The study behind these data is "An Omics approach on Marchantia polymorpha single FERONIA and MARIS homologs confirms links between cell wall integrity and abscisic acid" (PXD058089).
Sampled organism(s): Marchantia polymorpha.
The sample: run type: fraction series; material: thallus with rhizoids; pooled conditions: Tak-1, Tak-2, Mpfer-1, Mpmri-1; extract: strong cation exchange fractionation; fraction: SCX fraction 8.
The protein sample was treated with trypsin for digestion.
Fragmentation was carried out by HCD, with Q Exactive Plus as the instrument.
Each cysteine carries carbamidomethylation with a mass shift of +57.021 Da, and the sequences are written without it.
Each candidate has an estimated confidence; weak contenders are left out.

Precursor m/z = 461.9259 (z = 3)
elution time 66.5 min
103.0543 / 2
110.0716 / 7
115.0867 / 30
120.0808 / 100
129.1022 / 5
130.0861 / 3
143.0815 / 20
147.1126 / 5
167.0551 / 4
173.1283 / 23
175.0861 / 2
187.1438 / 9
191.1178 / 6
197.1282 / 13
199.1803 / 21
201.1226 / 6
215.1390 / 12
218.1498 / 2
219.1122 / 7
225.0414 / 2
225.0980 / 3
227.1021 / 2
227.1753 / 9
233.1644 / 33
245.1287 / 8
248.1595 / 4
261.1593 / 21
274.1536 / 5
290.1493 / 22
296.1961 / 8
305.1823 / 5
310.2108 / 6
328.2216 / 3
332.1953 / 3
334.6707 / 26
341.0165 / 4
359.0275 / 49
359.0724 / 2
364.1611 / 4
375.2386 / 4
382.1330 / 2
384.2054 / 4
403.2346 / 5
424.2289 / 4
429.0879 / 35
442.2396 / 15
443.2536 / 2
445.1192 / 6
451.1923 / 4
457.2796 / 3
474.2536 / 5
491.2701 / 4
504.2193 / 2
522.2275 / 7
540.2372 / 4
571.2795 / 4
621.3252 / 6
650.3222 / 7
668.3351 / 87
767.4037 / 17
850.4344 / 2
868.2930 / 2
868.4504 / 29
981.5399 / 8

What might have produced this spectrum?
AAFLITVPEHSAK (confidence 99%)

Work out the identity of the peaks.
mz,ion
110.0716,H immonium
115.0867,a2
120.0808,F immonium
129.1022,y1-H2O
130.0861,y1-NH3
143.0815,b2
147.1126,y1
187.1438,internal-IT-CO
191.1178,internal-AF-CO
197.1282,internal-VP
199.1803,internal-LI-CO
201.1226,y2-NH3
215.1390,internal-IT
218.1498,y2
219.1122,internal-AF
225.0980,internal-HS
227.1021,internal-PE
227.1753,internal-LI
233.1644,internal-FL-CO
261.1593,internal-FL
290.1493,b3
305.1823,y3
310.2108,internal-LIT-H2O
328.2216,internal-LIT
332.1953,internal-AFL
334.6707,y6(2+)
364.1611,internal-PEH
375.2386,a4
384.2054,y7(2+)
403.2346,b4
424.2289,y4-H2O
442.2396,y4
451.1923,internal-PEHS
491.2701,y9(2+)
522.2275,internal-PEHSA
571.2795,y5
650.3222,y6-H2O
668.3351,y6
767.4037,y7
850.4344,y8-H2O
868.4504,y8
981.5399,y9

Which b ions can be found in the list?
b2, b3 and b4.

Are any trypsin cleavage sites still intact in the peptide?
No, none.

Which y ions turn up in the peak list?
y1, y2, y3, y4, y5, y6, y7, y8 and y9.